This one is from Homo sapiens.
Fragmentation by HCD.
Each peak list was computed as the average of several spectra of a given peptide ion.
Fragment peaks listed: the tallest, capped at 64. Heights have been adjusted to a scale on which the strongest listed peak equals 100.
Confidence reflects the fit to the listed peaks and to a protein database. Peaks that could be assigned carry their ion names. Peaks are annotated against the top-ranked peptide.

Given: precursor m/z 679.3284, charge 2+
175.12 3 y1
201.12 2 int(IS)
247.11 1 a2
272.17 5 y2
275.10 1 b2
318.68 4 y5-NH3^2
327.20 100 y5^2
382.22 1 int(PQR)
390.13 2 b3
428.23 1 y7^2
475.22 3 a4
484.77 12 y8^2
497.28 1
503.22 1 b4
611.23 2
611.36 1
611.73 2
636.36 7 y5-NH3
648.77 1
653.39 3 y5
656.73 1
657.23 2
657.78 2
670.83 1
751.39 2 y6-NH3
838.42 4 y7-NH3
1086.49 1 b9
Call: Q[-17.0265]YDISDPQRPR
Chance of being right: 99%
Elemental formula: C58H88N18O20; Theoretical neutral mass: 1356.6422 Da; Bonds covered: 6 of 10; From protein: Methanethiol oxidase (SELENBP1, Q13228)